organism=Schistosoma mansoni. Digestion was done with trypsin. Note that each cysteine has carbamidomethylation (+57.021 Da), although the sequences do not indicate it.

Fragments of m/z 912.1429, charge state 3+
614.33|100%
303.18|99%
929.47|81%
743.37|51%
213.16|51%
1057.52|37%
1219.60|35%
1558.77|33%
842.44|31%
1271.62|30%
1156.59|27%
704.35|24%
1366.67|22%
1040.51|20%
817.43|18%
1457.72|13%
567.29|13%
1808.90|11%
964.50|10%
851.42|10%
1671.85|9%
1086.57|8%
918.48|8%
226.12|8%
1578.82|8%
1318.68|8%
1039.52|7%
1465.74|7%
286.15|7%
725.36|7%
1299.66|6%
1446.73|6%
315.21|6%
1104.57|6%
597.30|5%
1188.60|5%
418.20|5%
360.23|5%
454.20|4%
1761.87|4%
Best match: LVFPQNNLHITSVDVQSVEPVDQR [99%]
Theoretical neutral mass: 2733.4086 Da
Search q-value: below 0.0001
Residues the ladder does not order: L1-V2, P4-L8, S12-V13, P20-V21, Q23-R24
Ion assignments:
614.33|100% = y5
303.18|99% = y2
929.47|81% = y8
743.37|51% = y6
213.16|51% = b2
1057.52|37% = y9
1219.60|35% = ?
1558.77|33% = y14
842.44|31% = y7
1271.62|30% = y11
1156.59|27% = y10
704.35|24% = internal PQNNLH
1366.67|22% = ?
1040.51|20% = y9-NH3
817.43|18% = ?
1457.72|13% = y13
567.29|13% = internal PQNNL
1808.90|11% = y16
964.50|10% = ?
851.42|10% = ?
1671.85|9% = y15
1086.57|8% = ?
918.48|8% = ?
226.12|8% = internal PQ
1578.82|8% = b14
1318.68|8% = ?
1039.52|7% = y9-H2O
1465.74|7% = ?
286.15|7% = y2-NH3
725.36|7% = y6-H2O
1299.66|6% = ?
1446.73|6% = ?
315.21|6% = ?
1104.57|6% = ?
597.30|5% = y5-NH3
1188.60|5% = ?
418.20|5% = y3
360.23|5% = b3
454.20|4% = internal PQNN
1761.87|4% = ?